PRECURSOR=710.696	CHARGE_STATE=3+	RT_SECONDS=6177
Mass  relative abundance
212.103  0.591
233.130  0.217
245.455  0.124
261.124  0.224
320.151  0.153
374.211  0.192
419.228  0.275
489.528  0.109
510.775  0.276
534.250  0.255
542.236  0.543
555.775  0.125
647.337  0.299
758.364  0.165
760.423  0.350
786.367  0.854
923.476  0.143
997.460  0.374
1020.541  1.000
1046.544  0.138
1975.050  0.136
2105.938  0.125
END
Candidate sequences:
#1 HSM[+15.9949]GLPFPNLPYLIDGNTK [99%]
Theoretical neutral mass: 2129.0616 Da; Backbone bonds with an ion: 10 of 18; Precursor neutral mass: 2129.066 Da
Peaks accounted for:
m/z 1020.541: y9
m/z 786.367: b7
m/z 212.103: internal PN
m/z 542.236: b5
m/z 997.460: b9
m/z 760.423: y7
m/z 647.337: y6
m/z 510.775: y9 2+
m/z 419.228: y4
m/z 534.250: y5
m/z 261.124: internal PY
m/z 233.130: internal PY-CO
m/z 374.211: internal LPY
m/z 758.364: a7
m/z 320.151: b6 2+
m/z 923.476: y8
m/z 1046.544: b10-CH4SO
m/z 555.775: b10 2+

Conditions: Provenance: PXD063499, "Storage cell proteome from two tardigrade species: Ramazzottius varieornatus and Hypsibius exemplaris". Species listed for the study: Ramazzottius varieornatus and Hypsibius exemplaris. The sample: material: storage cells; treatment: starved 48 h. Proteolysis was carried out with trypsin. Fragmentation: HCD; instrument: Orbitrap Exploris 480.